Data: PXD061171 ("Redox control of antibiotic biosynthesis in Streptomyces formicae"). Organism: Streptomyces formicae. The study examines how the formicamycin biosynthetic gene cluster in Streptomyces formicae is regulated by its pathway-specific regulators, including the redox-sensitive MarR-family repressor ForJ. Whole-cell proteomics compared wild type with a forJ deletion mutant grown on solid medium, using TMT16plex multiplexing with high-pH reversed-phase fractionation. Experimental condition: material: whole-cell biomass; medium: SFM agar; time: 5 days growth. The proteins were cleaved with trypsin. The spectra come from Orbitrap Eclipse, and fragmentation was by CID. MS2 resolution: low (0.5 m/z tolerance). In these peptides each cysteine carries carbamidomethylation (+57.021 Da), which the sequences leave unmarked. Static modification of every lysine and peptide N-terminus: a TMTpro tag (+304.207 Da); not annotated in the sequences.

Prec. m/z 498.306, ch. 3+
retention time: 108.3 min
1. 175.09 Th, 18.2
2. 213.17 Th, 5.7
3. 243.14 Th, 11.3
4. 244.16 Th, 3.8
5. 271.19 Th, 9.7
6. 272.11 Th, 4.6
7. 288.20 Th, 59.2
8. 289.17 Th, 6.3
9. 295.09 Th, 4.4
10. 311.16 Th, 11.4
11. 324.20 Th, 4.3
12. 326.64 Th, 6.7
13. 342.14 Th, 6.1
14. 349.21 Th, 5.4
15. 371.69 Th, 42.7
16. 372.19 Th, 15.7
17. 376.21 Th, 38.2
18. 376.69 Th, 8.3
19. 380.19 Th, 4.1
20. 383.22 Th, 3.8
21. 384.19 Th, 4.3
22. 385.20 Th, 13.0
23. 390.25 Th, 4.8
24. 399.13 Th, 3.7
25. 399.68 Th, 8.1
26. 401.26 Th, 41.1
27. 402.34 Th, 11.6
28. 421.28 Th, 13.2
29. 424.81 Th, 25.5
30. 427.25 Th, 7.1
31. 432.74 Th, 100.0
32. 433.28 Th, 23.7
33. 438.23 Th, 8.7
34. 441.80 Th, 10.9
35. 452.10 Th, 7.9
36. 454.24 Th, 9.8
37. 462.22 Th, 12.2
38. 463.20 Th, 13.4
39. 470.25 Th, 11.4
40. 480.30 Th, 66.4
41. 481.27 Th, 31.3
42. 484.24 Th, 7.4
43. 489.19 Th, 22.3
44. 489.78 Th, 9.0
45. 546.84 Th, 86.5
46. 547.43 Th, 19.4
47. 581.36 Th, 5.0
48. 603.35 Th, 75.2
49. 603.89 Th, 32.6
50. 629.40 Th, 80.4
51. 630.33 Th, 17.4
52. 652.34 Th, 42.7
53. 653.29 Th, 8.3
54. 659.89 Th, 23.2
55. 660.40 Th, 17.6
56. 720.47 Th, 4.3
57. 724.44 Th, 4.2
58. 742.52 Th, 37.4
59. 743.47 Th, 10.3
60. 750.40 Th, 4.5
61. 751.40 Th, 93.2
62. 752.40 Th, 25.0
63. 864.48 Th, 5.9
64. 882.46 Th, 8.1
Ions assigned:
175.09	y1 +R
288.20	y2 +L
401.26	y3 +L
629.40	y5 +EV
742.52	y6 +L
371.69	y6²⁺
421.28	y7²⁺ +V
581.36	b2 +EF
652.34	b3 +A
751.40	b4 +V
864.48	b5 +L
432.74	b5²⁺
546.84	b7²⁺ +EV
603.35	b8²⁺ +L
659.89	b9²⁺ +L
271.19	y2-NH3
383.22	y3-H2O
384.19	y3-NH3
724.44	y6-H2O
402.34	y3 isotope
630.33	y5 isotope
653.29	b3 isotope
743.47	y6 isotope
752.40	b4 isotope
Sequence: EFAVLEVLLR
Est. probability: 99%
Alternatives: n/a
Intensity explained: 61%
Bond coverage: 7 of 9
Taxon: Streptomyces formicae
Neutral mass: 1491.896 Da